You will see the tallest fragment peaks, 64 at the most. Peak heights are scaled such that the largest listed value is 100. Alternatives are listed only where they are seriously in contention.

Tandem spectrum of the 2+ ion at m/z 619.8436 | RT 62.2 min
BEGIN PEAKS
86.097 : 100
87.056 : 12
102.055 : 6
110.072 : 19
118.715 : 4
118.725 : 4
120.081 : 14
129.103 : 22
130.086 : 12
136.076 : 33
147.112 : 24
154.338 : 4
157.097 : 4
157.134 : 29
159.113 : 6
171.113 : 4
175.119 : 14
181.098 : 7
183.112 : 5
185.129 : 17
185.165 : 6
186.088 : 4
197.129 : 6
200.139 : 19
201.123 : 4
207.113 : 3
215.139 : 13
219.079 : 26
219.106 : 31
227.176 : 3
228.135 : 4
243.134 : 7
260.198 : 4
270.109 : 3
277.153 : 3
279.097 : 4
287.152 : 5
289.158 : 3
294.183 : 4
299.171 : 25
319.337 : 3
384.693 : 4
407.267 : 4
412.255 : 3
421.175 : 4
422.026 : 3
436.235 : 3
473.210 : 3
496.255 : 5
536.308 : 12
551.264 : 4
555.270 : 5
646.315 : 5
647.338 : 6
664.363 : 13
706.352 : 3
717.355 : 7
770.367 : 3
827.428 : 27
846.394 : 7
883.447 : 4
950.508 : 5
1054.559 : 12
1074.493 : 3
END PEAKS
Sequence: LANLYQEFIK (0.99)
Elemental formula: C59H91N13O16 | Calculated monoisotopic mass: 1237.6707 Da | Precursor error: +1.6 ppm | Intensity explained: 62% | Backbone bonds with an ion: 8 of 9 | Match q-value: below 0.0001 | Protein: Enolase (Eno, P15007) | Protein's organism: Drosophila melanogaster | Measured neutral mass: 1237.673 Da | Residues whose order the peaks leave open: L1-A2
Assignments: y_1 at 147.112 | y_2 at 260.198 | y_3 at 407.267 | y_4 at 536.308 | y_5 at 664.363 | y_6 at 827.428 | y_8 at 1054.559 | b_2 at 185.129 | b_3 at 299.171 | b_4 at 412.255 | y_1-H2O at 129.103 | y_1-NH3 at 130.086 | y_5-NH3 at 647.338 | a_2 at 157.134 | internal-AN at 186.088 | internal-NL-CO at 200.139 | internal-NL at 228.135 | internal-LY at 277.153 | internal-YQE at 421.175 | L/I immonium at 86.097 | N immonium at 87.056 | E immonium at 102.055 | F immonium at 120.081 | Y immonium at 136.076

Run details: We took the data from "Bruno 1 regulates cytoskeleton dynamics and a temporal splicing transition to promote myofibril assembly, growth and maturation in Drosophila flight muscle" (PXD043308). The analysed material came from Drosophila melanogaster. Conditions of this sample: material: flight muscle. The digest was prepared with trypsin. Setup: Q Exactive HF, HCD.